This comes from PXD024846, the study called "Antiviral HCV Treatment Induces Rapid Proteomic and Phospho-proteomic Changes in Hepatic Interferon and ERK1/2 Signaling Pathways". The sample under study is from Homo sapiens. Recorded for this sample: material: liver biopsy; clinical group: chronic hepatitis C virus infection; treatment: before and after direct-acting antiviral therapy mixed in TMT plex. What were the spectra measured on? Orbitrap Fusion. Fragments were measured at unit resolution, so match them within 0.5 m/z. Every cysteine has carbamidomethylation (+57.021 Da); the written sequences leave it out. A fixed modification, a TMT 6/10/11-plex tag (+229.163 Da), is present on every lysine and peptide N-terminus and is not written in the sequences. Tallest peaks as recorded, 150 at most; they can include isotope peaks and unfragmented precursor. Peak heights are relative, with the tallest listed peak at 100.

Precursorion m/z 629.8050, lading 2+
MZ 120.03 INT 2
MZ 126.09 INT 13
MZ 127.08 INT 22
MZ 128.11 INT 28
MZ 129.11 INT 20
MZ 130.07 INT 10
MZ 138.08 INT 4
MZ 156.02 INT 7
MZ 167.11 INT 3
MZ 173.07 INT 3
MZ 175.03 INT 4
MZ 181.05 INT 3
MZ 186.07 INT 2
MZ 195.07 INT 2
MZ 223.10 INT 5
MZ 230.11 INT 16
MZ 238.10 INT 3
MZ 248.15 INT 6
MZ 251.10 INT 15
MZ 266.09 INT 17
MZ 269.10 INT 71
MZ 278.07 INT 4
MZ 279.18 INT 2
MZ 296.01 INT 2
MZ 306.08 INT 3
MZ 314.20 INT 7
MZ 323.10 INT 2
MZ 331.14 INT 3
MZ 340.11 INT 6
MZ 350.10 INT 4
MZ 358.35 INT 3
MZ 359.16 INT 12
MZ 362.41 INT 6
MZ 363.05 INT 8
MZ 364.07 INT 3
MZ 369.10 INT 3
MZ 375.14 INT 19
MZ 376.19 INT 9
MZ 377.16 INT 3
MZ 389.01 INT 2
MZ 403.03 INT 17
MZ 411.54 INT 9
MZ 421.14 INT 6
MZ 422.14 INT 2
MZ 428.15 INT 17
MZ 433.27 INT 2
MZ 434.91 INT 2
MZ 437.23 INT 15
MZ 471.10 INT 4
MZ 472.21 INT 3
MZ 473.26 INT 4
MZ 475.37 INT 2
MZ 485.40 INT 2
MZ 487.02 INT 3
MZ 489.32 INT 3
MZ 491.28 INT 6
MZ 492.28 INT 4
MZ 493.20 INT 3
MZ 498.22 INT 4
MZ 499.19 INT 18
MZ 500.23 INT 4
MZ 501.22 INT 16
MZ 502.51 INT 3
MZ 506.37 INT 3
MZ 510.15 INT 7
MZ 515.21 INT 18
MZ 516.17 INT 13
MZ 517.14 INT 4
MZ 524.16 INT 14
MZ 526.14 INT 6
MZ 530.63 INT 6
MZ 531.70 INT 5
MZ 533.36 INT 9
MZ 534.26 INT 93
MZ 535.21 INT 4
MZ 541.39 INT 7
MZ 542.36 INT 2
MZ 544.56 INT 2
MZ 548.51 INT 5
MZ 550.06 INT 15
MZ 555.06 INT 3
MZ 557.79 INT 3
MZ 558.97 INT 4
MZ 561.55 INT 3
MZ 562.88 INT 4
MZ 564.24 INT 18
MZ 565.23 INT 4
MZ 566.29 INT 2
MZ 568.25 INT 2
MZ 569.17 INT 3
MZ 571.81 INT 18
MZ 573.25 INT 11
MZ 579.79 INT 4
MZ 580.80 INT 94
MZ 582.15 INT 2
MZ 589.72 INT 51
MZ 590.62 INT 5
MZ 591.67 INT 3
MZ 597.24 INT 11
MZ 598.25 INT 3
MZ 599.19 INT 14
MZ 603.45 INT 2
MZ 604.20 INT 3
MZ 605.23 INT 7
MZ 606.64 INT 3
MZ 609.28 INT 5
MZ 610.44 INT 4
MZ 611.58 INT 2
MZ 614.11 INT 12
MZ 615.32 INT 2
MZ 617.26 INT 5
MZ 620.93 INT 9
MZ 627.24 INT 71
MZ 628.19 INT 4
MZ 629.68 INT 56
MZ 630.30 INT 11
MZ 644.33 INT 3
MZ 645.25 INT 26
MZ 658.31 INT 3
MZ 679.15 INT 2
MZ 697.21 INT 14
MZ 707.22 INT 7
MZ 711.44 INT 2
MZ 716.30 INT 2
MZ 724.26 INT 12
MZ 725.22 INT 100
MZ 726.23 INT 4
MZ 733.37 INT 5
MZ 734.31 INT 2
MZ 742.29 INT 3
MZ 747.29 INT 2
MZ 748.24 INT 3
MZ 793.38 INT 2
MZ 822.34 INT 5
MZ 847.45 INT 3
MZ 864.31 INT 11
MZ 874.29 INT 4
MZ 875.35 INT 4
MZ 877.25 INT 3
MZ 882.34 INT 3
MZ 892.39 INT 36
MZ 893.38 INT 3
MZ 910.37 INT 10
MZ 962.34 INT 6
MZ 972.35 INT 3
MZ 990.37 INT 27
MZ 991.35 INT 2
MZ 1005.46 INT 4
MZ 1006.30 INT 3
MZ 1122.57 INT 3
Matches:
#1 ES(ph)AQPPAHL | 99%
PTMs: phosphorylation on S2; Chemical formula: C49[13C]4H85N13[15N]O19P; Mass error: -0.2 ppm; Protein's organism: Homo sapiens
Fragment assignments: y_2 269.10; y_3 340.11; y_4 437.23; y_5 534.26; y_7 733.37; b_1 359.16; b_2 526.14; b_3 597.24; b_4 725.22; b_5 822.34; b_7 990.37; b_8^2 564.24; y_2-18 251.10; y_6-17 645.25; y_8-18 882.34; b_2-98 428.15; b_3-98 499.19; b_4-98 627.24; b_4-18 707.22; b_5-98 724.26; b_7-98 892.39; b_7-18 972.35; b_8-98^2 515.21; a_1 331.14; a_2 498.22; a_3 569.17; parent-98^2 580.80; parent-18^2 620.93; b_3-98 M+1 500.23; y_5 M+1 535.21; b_3 M+1 598.25; b_4-98 M+1 628.19; b_4 M+1 726.23; y_7 M+1 734.31; b_7-98 M+1 893.38; b_7 M+1 991.35